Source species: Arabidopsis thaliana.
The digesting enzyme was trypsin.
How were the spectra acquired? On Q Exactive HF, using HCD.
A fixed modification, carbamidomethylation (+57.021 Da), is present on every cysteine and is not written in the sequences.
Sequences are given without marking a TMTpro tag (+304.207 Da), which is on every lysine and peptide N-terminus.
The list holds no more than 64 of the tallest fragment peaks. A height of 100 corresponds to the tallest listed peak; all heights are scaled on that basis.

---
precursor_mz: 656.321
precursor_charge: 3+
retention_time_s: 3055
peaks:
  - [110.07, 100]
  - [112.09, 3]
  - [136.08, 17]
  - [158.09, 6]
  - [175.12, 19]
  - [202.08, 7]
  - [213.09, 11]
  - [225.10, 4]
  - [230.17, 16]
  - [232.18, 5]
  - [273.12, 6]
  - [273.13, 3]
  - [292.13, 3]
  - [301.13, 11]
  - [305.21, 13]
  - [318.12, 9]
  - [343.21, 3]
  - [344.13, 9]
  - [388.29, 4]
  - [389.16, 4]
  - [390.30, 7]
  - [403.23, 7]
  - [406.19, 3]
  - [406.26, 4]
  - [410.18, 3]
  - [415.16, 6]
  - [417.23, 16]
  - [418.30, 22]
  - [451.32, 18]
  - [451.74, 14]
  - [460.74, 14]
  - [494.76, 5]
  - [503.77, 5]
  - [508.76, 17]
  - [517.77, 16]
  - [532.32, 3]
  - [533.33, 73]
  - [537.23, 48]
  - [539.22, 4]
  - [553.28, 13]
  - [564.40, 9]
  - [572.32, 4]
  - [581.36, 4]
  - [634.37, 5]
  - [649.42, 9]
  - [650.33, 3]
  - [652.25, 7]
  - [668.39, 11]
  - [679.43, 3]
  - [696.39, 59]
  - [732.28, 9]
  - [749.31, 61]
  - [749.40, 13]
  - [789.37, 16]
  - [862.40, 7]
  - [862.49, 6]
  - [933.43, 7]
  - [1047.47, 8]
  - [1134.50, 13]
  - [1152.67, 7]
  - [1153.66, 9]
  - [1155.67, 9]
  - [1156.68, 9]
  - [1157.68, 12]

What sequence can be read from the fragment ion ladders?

Precursor record: m/z 656.321 | charge 3+ | neutral mass 1965.941 Da.

Stepping through the y ions from the C-terminus, beginning from water plus a proton (19.018):
y1 175.12: +156.10 = R
y3 406.19: +231.07 = a gap consistent with A + C(+57.02)
y4 537.23: +131.04 = M
y5 652.25: +115.02 = D
y6 749.31: +97.06 = P
y7 862.40: +113.09 = L/I
y8 933.43: +71.03 = A
y9 1047.47: +114.04 = N
y10 1134.50: +87.03 = S
Beyond the last y ion, up to the whole peptide (MH+): 832.45 = an unassigned stretch

b series, read from the N-terminus, beginning at a proton (1.007):
b1 418.30: +417.29 = L/I with the terminal +304.21
b2 533.33: +115.03 = D
b3 696.39: +163.06 = Y

Across the two ladders, b 696.39 to the complement of y 1134.50: 137.07 = H

What the steps support is LDYHSNALPDM{231.07}R; they leave the rest open. I and L are not distinguished.

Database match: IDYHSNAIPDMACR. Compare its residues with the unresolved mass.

231.07: AC[Carbamidomethyl], 231.068 by calculation
The peptide's calculated mass is 1965.936 Da.

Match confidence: 99%
Fragment matches: 110.07 imm. H; 112.09 imm. R-NH3; 136.08 imm. Y; 158.09 y1-NH3; 175.12 y1; 202.08 internal-SN; 213.09 internal-PD; 225.10 internal-HS; 273.12 internal-SNA; 273.13 internal-YH-CO; 301.13 internal-YH; 305.21 whole tag; 318.12 y2-NH3; 344.13 internal-PDM; 389.16 y3-NH3; 390.30 a1; 406.19 y3; 410.18 internal-HSNA; 415.16 internal-PDMA; 417.23 b4^2; 418.30 b1; 451.74 b5-H2O^2; 460.74 b5^2; 508.76 b6-H2O^2; 517.77 b6^2; 533.33 b2; 537.23 y4; 553.28 b7^2; 652.25 y5; 668.39 a3; 696.39 b3; 732.28 y6-NH3; 749.31 y6; 862.40 y7; 933.43 y8; 1047.47 y9; 1134.50 y10